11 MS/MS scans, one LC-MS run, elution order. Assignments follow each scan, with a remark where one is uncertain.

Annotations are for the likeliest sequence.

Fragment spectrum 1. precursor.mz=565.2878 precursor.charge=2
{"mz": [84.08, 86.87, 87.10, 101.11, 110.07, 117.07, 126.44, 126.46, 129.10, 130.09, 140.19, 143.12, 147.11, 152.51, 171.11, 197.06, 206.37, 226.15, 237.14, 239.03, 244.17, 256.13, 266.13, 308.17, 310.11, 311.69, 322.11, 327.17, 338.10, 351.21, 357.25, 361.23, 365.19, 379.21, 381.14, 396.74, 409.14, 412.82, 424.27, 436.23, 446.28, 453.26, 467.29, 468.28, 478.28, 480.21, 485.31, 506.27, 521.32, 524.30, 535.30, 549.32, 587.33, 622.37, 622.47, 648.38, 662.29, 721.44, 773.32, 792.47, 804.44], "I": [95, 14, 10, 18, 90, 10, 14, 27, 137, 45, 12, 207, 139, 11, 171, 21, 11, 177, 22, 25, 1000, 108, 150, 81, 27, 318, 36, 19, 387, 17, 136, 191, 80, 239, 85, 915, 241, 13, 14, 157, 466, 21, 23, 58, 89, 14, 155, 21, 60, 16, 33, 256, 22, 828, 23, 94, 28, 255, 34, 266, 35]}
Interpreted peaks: 147.11 (y1); 244.17 (y2); 357.25 (y3); 485.31 (y4); 622.37 (y5); 311.69 (y5^2+); 721.44 (y6); 361.23 (y6^2+); 792.47 (y7); 396.74 (y7^2+); 446.28 (y8^2+); 239.03 (b2); 338.10 (b3); 409.14 (b4); 773.32 (b7); 129.10 (y1-H2O); 130.09 (y1-NH3); 226.15 (y2-H2O); 468.28 (y4-NH3); 310.11 (a3); 381.14 (a4); 143.12 (int VA-CO); 171.11 (int VA); 237.14 (int VH); 266.13 (int HQ); 308.17 (int AVH); 322.11 (int C(triox)VA); 365.19 (int VHQ); 379.21 (int HQL); 436.23 (int AVHQ); 478.28 (int VHQL); 84.08 (immonium K-NH3); 101.11 (immonium K); 110.07 (immonium H)
Sequence: SC(triox)VAVHQLPK
Confidence in the match: high
Elemental formula: C47H80N14O16S
Neutral mass: 1128.561 Da
Residues whose order the peaks leave open: S1-C2

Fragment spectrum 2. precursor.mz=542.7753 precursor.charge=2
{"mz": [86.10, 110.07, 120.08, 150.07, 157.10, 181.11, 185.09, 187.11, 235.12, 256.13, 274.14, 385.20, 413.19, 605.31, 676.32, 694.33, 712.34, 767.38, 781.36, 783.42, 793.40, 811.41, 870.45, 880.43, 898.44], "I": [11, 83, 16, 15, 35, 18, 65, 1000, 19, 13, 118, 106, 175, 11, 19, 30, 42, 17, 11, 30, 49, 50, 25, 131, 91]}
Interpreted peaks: 187.11 (y2); 274.14 (y3); 413.19 (b4); 712.34 (b7); 811.41 (b8); 898.44 (b9); 256.13 (y3-H2O); 694.33 (b7-H2O); 793.40 (b8-H2O); 880.43 (b9-H2O); 385.20 (a4); 783.42 (a8); 870.45 (a9); 157.10 (int SP-CO); 185.09 (int SP); 235.12 (int HP); 110.07 (immonium H); 120.08 (immonium F)
Sequence: GFAHPTTVSPA
Confidence in the match: high
Elemental formula: C49H73N13O15
Neutral mass: 1083.536 Da
Residues whose order the peaks leave open: G1-H4, P5-T7, P10-A11

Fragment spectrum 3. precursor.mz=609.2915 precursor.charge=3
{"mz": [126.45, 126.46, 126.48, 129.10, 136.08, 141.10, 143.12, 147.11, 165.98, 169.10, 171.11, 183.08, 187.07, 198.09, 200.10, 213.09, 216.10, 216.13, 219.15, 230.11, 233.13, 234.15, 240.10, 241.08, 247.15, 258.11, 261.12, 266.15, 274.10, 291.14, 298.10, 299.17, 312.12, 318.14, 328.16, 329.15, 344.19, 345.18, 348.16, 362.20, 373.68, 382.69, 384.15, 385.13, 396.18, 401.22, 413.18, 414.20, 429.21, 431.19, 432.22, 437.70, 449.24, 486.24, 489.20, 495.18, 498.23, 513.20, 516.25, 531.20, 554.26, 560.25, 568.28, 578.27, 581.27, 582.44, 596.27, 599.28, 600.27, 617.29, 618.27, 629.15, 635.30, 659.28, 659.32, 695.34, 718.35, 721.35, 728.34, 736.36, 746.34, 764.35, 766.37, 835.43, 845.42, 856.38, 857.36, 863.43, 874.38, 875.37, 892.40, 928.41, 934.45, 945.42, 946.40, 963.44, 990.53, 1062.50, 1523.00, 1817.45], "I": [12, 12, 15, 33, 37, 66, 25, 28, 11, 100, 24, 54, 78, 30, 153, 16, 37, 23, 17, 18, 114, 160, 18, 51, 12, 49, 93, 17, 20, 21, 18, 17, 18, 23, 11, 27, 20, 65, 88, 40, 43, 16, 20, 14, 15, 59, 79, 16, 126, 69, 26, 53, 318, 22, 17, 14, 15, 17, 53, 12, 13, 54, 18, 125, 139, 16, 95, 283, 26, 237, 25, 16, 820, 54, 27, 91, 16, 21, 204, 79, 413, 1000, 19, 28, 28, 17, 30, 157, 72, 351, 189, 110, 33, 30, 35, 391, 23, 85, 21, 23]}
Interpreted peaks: 147.11 (y1); 234.15 (y2); 362.20 (y3); 449.24 (y4); 578.27 (y5); 635.30 (y6); 892.40 (y8); 963.44 (y9); 1062.50 (y10); 169.10 (b2); 266.15 (b3); 429.21 (b4); 516.25 (b5); 617.29 (b6); 764.35 (b7); 863.43 (b8); 934.45 (b9); 129.10 (y1-H2O); 216.13 (y2-H2O); 344.19 (y3-H2O); 345.18 (y3-NH3); 432.22 (y4-NH3); 618.27 (y6-NH3); 874.38 (y8-H2O); 875.37 (y8-NH3); 437.70 (y8-H2O^2+); 945.42 (y9-H2O); 946.40 (y9-NH3); 498.23 (b5-H2O); 599.28 (b6-H2O); 746.34 (b7-H2O); 845.42 (b8-H2O); 141.10 (a2); 401.22 (a4); 736.36 (a7); 835.43 (a8); 143.12 (int VA-CO); 171.11 (int VA); 187.07 (int EG); 198.09 (int SQ-H2O); 200.10 (int AQ); 216.10 (int SQ); 219.15 (int FV-CO); 230.11 (int QE-CO); 233.13 (int PY-CO); 240.10 (int QE-H2O); 247.15 (int FV); 258.11 (int QE); 261.12 (int PY); 274.10 (int GES); 299.17 (int VAQ); 329.15 (int AQE); 348.16 (int PYS); 596.27 (int PYSTF); 695.34 (int PYSTFV); 136.08 (immonium Y)
Sequence: PAPYSTFVAQEGESQSK
Confidence in the match: very high
Elemental formula: C80H120N20O29
Neutral mass: 1824.853 Da
Residues whose order the peaks leave open: P1-A2, Q10-E11

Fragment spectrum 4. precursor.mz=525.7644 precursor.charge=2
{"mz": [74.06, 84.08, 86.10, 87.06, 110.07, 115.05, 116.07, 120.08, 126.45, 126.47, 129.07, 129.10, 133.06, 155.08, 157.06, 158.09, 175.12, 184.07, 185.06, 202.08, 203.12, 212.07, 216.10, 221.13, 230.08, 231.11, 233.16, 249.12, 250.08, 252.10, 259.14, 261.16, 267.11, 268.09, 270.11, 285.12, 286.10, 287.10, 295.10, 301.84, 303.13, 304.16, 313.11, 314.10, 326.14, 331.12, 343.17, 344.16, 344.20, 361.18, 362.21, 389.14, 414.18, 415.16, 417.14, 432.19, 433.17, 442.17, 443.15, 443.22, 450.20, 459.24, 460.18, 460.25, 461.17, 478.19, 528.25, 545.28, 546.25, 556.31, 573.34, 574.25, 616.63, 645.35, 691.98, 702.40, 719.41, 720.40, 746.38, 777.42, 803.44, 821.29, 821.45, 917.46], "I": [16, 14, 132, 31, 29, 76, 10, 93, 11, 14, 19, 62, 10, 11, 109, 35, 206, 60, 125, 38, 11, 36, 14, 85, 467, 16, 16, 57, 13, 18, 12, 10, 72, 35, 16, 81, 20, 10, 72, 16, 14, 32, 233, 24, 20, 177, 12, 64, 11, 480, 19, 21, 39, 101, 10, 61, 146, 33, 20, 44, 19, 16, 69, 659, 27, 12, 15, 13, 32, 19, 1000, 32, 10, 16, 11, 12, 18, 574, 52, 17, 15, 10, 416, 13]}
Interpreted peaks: 175.12 (y1); 304.16 (y2); 361.18 (y3); 460.25 (y4); 573.34 (y5); 720.40 (y6); 821.45 (y7); 230.08 (b2); 331.12 (b3); 478.19 (b4); 158.09 (y1-NH3); 343.17 (y3-H2O); 344.16 (y3-NH3); 443.22 (y4-NH3); 556.31 (y5-NH3); 702.40 (y6-H2O); 803.44 (y7-H2O); 212.07 (b2-H2O); 313.11 (b3-H2O); 314.10 (b3-NH3); 460.18 (b4-H2O); 461.17 (b4-NH3); 574.25 (b5-NH3); 87.06 (a1); 202.08 (a2); 303.13 (a3); 450.20 (a4); 221.13 (int TF-CO); 231.11 (int TF-H2O); 233.16 (int FL-CO); 249.12 (int TF); 261.16 (int FL); 344.20 (int TFL-H2O); 362.21 (int TFL); 74.06 (immonium T); 86.10 (immonium L/I); 120.08 (immonium F)
Sequence: NN(deam)TFLVGER
Confidence in the match: moderate
Lower-ranked matches: N(deam)NTFLVGER - very low
Positional isomers that this scan does not fully resolve.
Neutral mass: 1049.514 Da

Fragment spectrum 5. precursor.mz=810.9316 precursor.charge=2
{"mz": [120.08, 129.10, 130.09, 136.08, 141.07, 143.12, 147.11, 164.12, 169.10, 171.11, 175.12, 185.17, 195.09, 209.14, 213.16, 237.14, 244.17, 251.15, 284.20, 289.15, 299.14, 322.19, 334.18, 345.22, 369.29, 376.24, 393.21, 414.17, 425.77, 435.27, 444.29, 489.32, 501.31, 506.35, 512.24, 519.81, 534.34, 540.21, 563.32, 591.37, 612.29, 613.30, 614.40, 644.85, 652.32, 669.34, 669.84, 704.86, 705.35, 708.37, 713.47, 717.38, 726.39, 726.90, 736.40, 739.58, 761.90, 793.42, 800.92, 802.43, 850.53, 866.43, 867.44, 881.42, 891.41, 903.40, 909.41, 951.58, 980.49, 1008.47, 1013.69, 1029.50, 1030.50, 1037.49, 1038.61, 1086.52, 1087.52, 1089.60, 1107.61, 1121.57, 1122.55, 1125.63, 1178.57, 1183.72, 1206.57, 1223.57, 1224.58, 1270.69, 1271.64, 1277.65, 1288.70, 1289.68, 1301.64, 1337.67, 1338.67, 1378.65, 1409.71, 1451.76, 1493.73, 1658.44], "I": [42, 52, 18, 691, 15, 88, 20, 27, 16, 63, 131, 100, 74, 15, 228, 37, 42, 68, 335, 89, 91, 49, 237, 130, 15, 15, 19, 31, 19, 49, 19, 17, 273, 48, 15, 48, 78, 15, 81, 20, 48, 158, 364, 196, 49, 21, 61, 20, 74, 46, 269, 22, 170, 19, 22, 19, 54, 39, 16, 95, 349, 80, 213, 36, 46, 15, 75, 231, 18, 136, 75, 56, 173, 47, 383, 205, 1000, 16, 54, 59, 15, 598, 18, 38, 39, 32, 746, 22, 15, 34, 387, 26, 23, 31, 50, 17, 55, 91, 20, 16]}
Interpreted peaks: 175.12 (y1); 322.19 (y2); 435.27 (y3); 708.37 (y6); 866.43 (y8); 1029.50 (y9); 1086.52 (y10); 1223.57 (y11); 612.29 (y11^2+); 213.16 (b2); 284.20 (b3); 534.34 (b5); 591.37 (b6); 185.17 (a2); 506.35 (a5); 120.08 (immonium F); 136.08 (immonium Y); 867.44 (y8 13C); 1030.50 (y9 13C); 1087.52 (y10 13C); 1224.58 (y11 13C)
Sequence: VLALHGYGTSGEIFR at M+1
Confidence in the match: very high
Elemental formula: C74H114N20O21
Neutral mass: 1619.849 Da (M+1 peak)
Residues whose order the peaks leave open: V1-L2, G8-T9, S10-E12

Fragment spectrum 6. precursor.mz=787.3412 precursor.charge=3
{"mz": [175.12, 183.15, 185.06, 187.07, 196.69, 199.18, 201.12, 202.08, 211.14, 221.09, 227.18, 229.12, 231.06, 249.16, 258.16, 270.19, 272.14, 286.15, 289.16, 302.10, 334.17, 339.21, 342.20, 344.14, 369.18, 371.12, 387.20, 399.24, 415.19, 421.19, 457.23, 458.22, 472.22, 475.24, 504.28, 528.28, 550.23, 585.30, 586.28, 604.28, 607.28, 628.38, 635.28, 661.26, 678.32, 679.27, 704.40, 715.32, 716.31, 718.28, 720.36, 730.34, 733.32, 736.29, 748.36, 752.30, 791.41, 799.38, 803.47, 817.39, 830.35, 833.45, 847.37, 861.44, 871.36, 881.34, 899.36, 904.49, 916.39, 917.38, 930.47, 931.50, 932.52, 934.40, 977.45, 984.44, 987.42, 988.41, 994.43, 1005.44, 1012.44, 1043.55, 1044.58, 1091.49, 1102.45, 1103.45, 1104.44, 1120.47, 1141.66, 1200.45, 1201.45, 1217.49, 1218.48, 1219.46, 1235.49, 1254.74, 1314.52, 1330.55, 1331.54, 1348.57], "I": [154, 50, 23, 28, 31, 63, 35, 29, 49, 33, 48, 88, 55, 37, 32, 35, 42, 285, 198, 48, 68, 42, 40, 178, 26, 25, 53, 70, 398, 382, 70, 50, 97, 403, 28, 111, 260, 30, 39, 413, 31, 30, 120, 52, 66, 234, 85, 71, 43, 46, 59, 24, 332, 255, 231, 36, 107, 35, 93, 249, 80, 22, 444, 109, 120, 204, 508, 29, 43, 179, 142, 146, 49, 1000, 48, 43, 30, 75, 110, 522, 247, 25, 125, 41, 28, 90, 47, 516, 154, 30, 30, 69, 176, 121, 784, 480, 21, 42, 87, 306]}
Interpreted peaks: 175.12 (y1); 289.16 (y2); 475.24 (y3); 604.28 (y4); 733.32 (y5); 847.37 (y6); 934.40 (y7); 1005.44 (y8); 1120.47 (y9); 1235.49 (y10); 1348.57 (y11); 421.19 (b3); 550.23 (b4); 679.27 (b5); 736.29 (b6); 899.36 (b7); 1012.44 (b8); 272.14 (y2-NH3); 457.23 (y3-H2O); 458.22 (y3-NH3); 586.28 (y4-H2O); 715.32 (y5-H2O); 830.35 (y6-NH3); 916.39 (y7-H2O); 917.38 (y7-NH3); 987.42 (y8-H2O); 988.41 (y8-NH3); 1102.45 (y9-H2O); 1217.49 (y10-H2O); 1331.54 (y11-NH3); 661.26 (b5-H2O); 718.28 (b6-H2O); 881.34 (b7-H2O); 994.43 (b8-H2O); 871.36 (a7); 187.07 (int EG); 199.18 (int IL-CO); 201.12 (int LD-CO); 202.08 (int SN); 221.09 (int GY); 227.18 (int IL); 229.12 (int LD); 231.06 (int DD); 258.16 (int RE-CO); 270.19 (int LR); 286.15 (int RE); 302.10 (int DDA); 334.17 (int GYI); 342.20 (int ILD); 344.14 (int LDD); 399.24 (int LRE); 415.19 (int REE); 472.22 (int REEG); 528.28 (int LREE)
Sequence: C(triox)LREEGYILDDASNEEWNR
Confidence in the match: high
Elemental formula: C97H146N28O39S
Neutral mass: 2359.002 Da
Residues whose order the peaks leave open: C1-R3

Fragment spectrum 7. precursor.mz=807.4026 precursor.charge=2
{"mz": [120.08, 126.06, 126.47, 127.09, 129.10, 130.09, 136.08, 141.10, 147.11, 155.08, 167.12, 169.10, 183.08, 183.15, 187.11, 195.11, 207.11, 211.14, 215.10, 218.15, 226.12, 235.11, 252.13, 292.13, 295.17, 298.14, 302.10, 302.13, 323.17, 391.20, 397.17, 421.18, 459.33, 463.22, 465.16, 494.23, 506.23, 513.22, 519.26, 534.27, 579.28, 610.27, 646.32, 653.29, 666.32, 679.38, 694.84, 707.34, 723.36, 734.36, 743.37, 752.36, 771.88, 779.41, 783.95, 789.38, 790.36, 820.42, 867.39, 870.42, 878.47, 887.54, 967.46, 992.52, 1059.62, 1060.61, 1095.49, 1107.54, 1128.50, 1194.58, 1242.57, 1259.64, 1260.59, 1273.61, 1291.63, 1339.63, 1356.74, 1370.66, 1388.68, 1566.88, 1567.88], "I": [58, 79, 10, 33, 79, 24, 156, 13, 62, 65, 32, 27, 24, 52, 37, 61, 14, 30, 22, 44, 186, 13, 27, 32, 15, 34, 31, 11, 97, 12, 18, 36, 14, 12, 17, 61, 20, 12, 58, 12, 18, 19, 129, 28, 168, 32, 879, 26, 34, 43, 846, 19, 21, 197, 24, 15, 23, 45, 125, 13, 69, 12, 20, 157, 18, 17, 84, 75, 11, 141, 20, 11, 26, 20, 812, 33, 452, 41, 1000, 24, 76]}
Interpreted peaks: 147.11 (y1); 218.15 (y2); 519.26 (y5); 666.32 (y6); 779.41 (y7); 878.47 (y8); 992.52 (y9); 1107.54 (y10); 1194.58 (y11); 1291.63 (y12); 646.32 (y12^2+); 1388.68 (y13); 694.84 (y13^2+); 743.37 (y14^2+); 771.88 (y15^2+); 226.12 (b3); 323.17 (b4); 129.10 (y1-H2O); 130.09 (y1-NH3); 1273.61 (y12-H2O); 1370.66 (y13-H2O); 734.36 (y14-H2O^2+); 295.17 (a4); 127.09 (int GP-CO); 155.08 (int GP); 167.12 (int PP-CO); 195.11 (int PP); 252.13 (int GPP); 397.17 (int PPSD); 494.23 (int PPPSD); 120.08 (immonium F)
Sequence: AGPPPSDNVLFN(-nh3)GFAK
Confidence in the match: moderate
Neutral mass: 1612.791 Da

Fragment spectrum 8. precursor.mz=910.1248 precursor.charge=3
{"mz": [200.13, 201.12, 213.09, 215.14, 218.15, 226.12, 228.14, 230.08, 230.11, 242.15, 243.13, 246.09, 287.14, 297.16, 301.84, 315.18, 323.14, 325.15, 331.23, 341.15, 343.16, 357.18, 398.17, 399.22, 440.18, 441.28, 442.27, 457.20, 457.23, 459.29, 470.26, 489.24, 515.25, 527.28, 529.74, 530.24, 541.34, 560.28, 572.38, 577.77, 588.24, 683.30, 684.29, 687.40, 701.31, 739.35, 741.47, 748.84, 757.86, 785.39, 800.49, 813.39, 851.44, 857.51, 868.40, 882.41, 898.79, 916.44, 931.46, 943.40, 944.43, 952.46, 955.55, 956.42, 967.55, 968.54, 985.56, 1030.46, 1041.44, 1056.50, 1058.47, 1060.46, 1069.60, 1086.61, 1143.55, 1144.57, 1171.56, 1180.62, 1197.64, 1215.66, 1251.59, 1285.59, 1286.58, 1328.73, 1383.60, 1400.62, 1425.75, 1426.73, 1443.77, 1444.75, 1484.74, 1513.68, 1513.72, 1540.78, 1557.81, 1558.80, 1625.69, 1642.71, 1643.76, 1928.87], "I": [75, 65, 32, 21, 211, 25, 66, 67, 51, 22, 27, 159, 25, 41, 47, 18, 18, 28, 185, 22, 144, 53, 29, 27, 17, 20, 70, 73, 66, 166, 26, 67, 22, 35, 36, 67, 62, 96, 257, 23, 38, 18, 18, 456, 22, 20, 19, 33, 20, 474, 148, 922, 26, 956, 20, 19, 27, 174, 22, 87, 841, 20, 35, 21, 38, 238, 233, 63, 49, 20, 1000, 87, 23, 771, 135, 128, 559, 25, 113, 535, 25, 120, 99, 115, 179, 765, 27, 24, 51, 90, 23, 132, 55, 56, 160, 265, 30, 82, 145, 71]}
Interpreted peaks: 218.15 (y2); 331.23 (y3); 459.29 (y4); 572.38 (y5); 687.40 (y6); 800.49 (y7); 857.51 (y8); 985.56 (y9); 1086.61 (y10); 1215.66 (y11); 1328.73 (y12); 1443.77 (y13); 1557.81 (y14); 315.18 (b3); 489.24 (b5); 560.28 (b6); 813.39 (b9); 944.43 (b10); 1058.47 (b11); 529.74 (b11^2+); 1171.56 (b12); 1285.59 (b13); 1400.62 (b14); 1513.72 (b15); 1928.87 (b19); 201.12 (y2-NH3); 441.28 (y4-H2O); 442.27 (y4-NH3); 967.55 (y9-H2O); 968.54 (y9-NH3); 1069.60 (y10-NH3); 1197.64 (y11-H2O); 1425.75 (y13-H2O); 1426.73 (y13-NH3); 1540.78 (y14-NH3); 1041.44 (b11-NH3); 577.77 (b12-NH3^2+); 1383.60 (b14-NH3); 748.84 (b15-NH3^2+); 956.42 (b19-NH3^2+); 785.39 (a9); 215.14 (int LE-CO); 228.14 (int NI); 230.08 (int ND); 230.11 (int TQ); 242.15 (int LQ); 243.13 (int LE); 246.09 (int MN); 287.14 (int TQG); 325.15 (int AN(-nh3)GV); 343.16 (int IND); 357.18 (int DLQ); 399.22 (int GIDL)
Sequence: RASSSAN(-nh3)GVMNINDLETQGIDLQIAK
Confidence in the match: moderate
Neutral mass: 2727.353 Da

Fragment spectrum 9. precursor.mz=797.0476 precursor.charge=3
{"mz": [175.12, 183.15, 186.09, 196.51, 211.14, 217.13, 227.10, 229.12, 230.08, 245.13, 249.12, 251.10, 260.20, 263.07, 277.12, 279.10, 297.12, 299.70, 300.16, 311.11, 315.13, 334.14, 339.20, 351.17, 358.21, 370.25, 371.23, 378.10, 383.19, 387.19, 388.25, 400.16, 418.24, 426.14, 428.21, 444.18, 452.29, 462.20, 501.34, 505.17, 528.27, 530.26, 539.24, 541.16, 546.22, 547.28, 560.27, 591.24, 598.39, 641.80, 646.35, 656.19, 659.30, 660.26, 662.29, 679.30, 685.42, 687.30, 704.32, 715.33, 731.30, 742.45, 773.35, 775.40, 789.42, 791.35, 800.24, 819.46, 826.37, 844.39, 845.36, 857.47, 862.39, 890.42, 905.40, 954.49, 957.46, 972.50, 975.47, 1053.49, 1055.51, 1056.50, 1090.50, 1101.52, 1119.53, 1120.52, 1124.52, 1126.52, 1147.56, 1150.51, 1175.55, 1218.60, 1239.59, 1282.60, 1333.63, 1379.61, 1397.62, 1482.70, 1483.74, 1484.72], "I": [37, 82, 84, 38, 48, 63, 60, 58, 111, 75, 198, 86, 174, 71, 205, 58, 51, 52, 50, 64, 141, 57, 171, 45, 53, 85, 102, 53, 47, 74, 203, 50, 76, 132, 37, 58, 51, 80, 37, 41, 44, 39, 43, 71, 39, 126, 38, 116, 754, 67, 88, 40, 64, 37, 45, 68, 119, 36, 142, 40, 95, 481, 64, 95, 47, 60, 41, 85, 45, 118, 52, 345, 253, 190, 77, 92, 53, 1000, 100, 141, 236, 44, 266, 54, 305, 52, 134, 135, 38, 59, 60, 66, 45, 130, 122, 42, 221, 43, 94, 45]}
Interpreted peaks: 175.12 (y1); 418.24 (y4); 547.28 (y5); 646.35 (y6); 775.40 (y7); 890.42 (y8); 1053.49 (y9); 1124.52 (y10); 249.12 (b2); 679.30 (b7); 905.40 (b9); 1333.63 (b13); 530.26 (y5-NH3); 662.29 (b7-NH3)
Sequence: FTASSANPEPFLAYDEVETAAR at M+3
Confidence in the match: high
Elemental formula: C106H156N26O37
Neutral mass: 2388.121 Da (M+3 peak)
Residues whose order the peaks leave open: F1-T2, A3-N7, P8-E9, P10-L12, T19-A21

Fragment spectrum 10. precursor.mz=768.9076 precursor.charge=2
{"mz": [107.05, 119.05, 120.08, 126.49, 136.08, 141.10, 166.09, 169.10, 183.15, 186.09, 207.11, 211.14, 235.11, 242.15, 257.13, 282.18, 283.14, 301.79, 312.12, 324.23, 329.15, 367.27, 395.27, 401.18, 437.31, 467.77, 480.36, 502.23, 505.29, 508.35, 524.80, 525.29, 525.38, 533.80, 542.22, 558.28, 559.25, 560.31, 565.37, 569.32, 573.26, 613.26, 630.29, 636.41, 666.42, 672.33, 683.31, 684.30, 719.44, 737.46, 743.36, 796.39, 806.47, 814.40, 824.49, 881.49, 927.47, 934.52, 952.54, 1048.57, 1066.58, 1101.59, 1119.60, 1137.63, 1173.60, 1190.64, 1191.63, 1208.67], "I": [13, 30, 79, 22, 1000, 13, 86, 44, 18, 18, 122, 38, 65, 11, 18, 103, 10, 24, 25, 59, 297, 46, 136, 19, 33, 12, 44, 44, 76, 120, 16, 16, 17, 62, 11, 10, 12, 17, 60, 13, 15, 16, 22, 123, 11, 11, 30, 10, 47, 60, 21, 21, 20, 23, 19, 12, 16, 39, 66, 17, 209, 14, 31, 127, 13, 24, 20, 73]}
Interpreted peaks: 166.09 (y1); 329.15 (y2); 169.10 (b2); 282.18 (b3); 395.27 (b4); 508.35 (b5); 636.41 (b6); 737.46 (b7); 824.49 (b8); 952.54 (b9); 1066.58 (b11); 1137.63 (b12); 1208.67 (b13); 719.44 (b7-H2O); 806.47 (b8-H2O); 1048.57 (b11-H2O); 1190.64 (b13-H2O); 1191.63 (b13-NH3); 141.10 (a2); 367.27 (a4); 480.36 (a5); 183.15 (int PI-CO); 186.09 (int QG); 207.11 (int AY-CO); 211.14 (int PI); 235.11 (int AY); 242.15 (int LQ); 257.13 (int GGAA); 324.23 (int PII); 437.31 (int PIIL); 565.37 (int PIILQ); 666.42 (int PIILQT); 120.08 (immonium F); 136.08 (immonium Y)
Sequence: APIILQTSQGGAAYF
Confidence in the match: very high
Elemental formula: C71H109N17O21
Neutral mass: 1535.801 Da
Residues whose order the peaks leave open: A1-P2

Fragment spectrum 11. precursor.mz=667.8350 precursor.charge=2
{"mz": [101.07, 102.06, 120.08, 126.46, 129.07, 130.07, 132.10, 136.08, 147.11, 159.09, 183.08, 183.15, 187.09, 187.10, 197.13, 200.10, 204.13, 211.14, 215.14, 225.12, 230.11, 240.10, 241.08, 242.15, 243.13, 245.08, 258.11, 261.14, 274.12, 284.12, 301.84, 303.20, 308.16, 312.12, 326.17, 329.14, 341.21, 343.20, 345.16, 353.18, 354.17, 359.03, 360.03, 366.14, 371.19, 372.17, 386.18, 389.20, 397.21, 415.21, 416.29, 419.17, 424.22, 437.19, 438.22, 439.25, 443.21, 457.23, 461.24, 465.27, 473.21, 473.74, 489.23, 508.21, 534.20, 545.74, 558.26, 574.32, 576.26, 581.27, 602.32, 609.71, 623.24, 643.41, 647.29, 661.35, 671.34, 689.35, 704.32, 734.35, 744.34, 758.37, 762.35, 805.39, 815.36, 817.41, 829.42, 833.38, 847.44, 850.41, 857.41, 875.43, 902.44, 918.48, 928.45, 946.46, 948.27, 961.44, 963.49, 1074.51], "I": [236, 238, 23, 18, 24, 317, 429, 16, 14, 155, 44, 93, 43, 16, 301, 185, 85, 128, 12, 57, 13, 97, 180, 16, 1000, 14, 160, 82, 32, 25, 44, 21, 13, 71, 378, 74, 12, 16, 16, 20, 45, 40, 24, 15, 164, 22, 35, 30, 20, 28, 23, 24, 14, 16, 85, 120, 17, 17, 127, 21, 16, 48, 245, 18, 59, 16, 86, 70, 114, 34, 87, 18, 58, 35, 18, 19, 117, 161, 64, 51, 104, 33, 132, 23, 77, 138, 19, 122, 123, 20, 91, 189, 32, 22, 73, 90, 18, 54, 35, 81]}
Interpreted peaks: 132.10 (y1); 261.14 (y2); 389.20 (y3); 211.14 (b2); 439.25 (b4); 602.32 (b5); 689.35 (b6); 875.43 (b7); 946.46 (b8); 1074.51 (b9); 243.13 (y2-H2O); 371.19 (y3-H2O); 372.17 (y3-NH3); 443.21 (y4-NH3); 671.34 (b6-H2O); 857.41 (b7-H2O); 928.45 (b8-H2O); 183.15 (a2); 574.32 (a5); 661.35 (a6); 847.44 (a7); 918.48 (a8); 326.17 (int PID); 329.14 (int AQE); 386.18 (int WAQ); 489.23 (int PIDY); 576.26 (int PIDYS); 762.35 (int PIDYSW); 101.07 (immonium Q); 102.06 (immonium E); 136.08 (immonium Y); 159.09 (immonium W)
Sequence: IPIDYSWAQEL
Confidence in the match: very high
Elemental formula: C63H91N13O19
Neutral mass: 1333.655 Da
Residues whose order the peaks leave open: I1-P2, I3-D4

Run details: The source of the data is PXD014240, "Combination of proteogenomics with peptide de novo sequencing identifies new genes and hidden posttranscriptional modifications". Organism(s): Sordaria macrospora. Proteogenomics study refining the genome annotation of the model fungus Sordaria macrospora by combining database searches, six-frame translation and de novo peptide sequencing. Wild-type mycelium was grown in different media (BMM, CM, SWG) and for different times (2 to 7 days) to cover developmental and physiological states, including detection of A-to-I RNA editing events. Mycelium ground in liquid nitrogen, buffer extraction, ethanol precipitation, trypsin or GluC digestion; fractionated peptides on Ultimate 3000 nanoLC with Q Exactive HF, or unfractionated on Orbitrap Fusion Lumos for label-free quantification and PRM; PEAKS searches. Proteins were cut into peptides with trypsin.